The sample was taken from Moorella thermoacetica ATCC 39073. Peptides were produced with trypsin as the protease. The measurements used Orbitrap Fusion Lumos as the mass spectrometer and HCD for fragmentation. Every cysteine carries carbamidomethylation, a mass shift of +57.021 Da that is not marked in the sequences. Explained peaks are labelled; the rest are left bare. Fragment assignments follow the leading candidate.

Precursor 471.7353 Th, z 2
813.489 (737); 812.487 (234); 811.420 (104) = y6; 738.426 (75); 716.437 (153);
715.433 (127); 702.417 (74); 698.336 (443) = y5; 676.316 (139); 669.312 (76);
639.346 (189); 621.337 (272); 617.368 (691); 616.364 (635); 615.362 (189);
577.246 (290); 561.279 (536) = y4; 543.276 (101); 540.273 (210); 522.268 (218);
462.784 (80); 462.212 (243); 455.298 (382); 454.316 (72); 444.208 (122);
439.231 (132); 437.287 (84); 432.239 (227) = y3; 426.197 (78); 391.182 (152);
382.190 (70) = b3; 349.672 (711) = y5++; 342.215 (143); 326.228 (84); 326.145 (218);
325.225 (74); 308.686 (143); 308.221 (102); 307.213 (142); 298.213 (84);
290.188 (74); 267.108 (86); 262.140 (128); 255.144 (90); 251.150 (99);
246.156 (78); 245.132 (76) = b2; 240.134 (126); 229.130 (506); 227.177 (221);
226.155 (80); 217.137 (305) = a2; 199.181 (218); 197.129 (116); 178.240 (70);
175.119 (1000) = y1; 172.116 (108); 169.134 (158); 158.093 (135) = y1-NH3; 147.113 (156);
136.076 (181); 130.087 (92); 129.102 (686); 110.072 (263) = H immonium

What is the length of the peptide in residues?
7 residues long.

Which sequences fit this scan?
#1 MLHEAWR	very likely

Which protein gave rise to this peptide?
Protein-arginine kinase (mcsB, Q2RM40), residues 133 to 139 (not unique: other genes encoding it, 1).